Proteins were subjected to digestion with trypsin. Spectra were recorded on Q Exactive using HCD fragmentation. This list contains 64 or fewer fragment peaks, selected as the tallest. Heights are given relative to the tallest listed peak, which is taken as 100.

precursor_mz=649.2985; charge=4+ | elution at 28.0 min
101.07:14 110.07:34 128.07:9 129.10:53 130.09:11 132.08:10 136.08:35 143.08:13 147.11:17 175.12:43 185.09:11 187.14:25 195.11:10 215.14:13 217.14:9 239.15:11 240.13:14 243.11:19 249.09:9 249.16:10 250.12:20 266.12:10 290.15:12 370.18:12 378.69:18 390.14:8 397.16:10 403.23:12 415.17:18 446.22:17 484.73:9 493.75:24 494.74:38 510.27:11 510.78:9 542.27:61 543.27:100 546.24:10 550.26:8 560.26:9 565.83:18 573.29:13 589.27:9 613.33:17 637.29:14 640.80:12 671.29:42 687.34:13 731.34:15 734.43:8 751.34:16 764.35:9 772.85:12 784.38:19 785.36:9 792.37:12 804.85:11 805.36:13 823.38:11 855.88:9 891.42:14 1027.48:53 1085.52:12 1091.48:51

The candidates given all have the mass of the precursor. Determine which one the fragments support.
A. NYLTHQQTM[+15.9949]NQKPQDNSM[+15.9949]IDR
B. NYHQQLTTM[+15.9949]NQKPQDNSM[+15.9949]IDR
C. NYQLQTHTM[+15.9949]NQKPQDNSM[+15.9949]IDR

NYHQQLTTM[+15.9949]NQKPQDNSM[+15.9949]IDR, choice B. Matching b and y ions: 11 for A, 13 for B and 11 for C.

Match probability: 99%
Assigned peaks: imm(Q) at 101.07, imm(H) at 110.07, imm(Y) at 136.08, y1+ at 175.12, a2+ at 250.12, y2+ at 290.15, int(M[+15.9949]NQ) at 390.14, b3-H2O+ at 397.16, y3+ at 403.23, b3+ at 415.17, b8-H2O++ at 484.73, y9++ at 546.24, y4+ at 550.26, y5+ at 637.29, b5+ at 671.29, y6-CH4SO+ at 687.34, y12++ at 731.34, y6+ at 751.34, y13-CH4SO++ at 772.85, b6+ at 784.38, b13-NH3++ at 792.37, y13++ at 804.85, y13++ 13C at 805.36, y9-CH4SO+ at 1027.48, y9+ at 1091.48